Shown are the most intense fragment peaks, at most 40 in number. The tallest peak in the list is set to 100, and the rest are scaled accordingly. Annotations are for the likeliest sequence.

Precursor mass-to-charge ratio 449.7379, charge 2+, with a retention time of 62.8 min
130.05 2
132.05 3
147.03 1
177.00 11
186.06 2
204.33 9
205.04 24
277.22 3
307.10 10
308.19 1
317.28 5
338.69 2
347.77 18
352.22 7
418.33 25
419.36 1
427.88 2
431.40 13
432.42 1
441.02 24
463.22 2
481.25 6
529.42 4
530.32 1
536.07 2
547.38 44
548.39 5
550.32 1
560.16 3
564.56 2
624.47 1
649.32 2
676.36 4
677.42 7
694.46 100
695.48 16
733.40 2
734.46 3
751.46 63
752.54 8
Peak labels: [(204.33, "y2"), (205.04, "b2"), (317.28, "y3"), (347.77, "y6++"), (352.22, "b3"), (418.33, "y4"), (419.36, "y4 13C"), (441.02, "parent-H2O++"), (463.22, "b4-H2O"), (481.25, "b4"), (529.42, "y5-H2O"), (547.38, "y5"), (548.39, "y5 13C"), (676.36, "y6-H2O"), (694.46, "y6"), (733.40, "y7-H2O"), (751.46, "y7")]
Sequences that fit:
1) FGFETLGK (prob. 0.99)
Bonds covered: 6 of 7 | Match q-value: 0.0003 | Neutral mass: 897.461 Da | Residues the ladder does not order: G7-K8

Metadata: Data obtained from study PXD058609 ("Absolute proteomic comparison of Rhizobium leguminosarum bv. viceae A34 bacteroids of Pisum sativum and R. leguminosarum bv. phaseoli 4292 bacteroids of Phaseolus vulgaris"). Conditions of this sample: material: root nodule bacteroids. Protein digestion was performed with trypsin. Spectra from LTQ Orbitrap, fragmentation method CID. Low-resolution MS/MS; allow 0.5 m/z on fragment masses.